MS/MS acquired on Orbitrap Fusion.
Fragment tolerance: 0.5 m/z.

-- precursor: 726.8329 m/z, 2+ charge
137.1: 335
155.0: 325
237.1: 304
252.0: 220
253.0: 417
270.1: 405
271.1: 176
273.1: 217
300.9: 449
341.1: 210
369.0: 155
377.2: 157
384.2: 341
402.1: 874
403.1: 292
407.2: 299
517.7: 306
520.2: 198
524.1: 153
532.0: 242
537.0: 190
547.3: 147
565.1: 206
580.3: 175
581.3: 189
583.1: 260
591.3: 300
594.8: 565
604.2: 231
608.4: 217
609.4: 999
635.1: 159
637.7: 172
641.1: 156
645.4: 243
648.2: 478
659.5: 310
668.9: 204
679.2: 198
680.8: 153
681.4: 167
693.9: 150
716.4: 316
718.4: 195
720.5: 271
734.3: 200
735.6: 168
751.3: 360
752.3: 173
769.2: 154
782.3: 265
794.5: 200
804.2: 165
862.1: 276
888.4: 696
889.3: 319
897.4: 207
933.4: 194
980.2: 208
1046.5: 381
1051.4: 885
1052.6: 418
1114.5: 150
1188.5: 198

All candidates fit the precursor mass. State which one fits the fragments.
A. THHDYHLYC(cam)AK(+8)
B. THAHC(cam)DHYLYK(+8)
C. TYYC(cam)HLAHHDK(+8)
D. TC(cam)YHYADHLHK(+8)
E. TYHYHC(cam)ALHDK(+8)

Candidate E. Per candidate, the matched b and y ions number 1 for A, 2 for B, 7 for C, 2 for D and 16 for E.

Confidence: 0.99
Matched peaks:
137.1 y1-H2O
155.0 y1
237.1 a2
270.1 y2
384.2 b3-H2O
402.1 b3
403.1 b3 13C
407.2 y3
520.2 y4
547.3 b4-H2O
565.1 b4
591.3 y5
594.8 y9²⁺
751.3 y6
752.3 y6 13C
862.1 b6
888.4 y7
889.3 y7 13C
933.4 b7
1046.5 b8
1051.4 y8
1052.6 y8 13C
1188.5 y9